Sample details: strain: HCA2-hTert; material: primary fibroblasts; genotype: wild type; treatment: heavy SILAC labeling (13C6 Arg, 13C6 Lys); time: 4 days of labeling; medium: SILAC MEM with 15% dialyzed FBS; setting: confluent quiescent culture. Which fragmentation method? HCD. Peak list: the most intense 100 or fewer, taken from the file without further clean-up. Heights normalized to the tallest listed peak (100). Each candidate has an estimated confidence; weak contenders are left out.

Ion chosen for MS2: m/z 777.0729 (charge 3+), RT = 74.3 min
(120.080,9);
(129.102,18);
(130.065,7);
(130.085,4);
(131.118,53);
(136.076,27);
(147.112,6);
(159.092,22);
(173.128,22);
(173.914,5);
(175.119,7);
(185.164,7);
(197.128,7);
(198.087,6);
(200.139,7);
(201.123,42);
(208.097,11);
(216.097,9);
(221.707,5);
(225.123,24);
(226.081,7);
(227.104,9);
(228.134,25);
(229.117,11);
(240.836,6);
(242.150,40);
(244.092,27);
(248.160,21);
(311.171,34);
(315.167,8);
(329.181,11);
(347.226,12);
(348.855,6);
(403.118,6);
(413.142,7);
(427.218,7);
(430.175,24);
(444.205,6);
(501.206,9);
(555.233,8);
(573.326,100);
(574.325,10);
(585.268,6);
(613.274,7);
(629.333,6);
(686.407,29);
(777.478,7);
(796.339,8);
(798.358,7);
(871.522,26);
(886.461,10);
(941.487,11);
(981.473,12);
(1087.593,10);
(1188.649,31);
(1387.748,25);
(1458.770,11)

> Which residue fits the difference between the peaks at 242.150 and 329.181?
Taking the difference yields 87.031, in agreement with serine (S), residue mass 87.032.

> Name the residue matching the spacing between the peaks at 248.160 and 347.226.
The peaks are 99.066 apart, matching valine (V) with residue mass 99.068.

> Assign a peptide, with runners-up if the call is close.
1. LQSINEWAAQTTDGKLPEVTK 99%

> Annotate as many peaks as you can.
147.112 y(1), 248.160 y(2), 347.226 y(3), 573.326 y(5), 686.407 y(6), 871.522 y(8), 1087.593 y(10), 1188.649 y(11), 1387.748 y(13), 1458.770 y(14), 242.150 b(2), 329.181 b(3), 129.102 y(1)-H2O, 130.085 y(1)-NH3, 225.123 b(2)-NH3, 311.171 b(3)-H2O, 173.128 internal-SI-CO, 198.087 internal-QS-H2O, 200.139 internal-IN-CO, 201.123 internal-SI, 216.097 internal-QS, 226.081 internal-NE-H2O, 227.104 internal-PE, 228.134 internal-IN, 229.117 internal-EV, 244.092 internal-NE, 315.167 internal-SIN, 427.218 internal-PEVT, 444.205 internal-SINE, 501.206 internal-NEWA, 159.092 immonium W, 574.325 y(5) M+1

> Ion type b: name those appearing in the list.
b2 and b3.

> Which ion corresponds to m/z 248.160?
m/z 248.160 represents y(2), namely the last 2 residues (TK), charge 1+.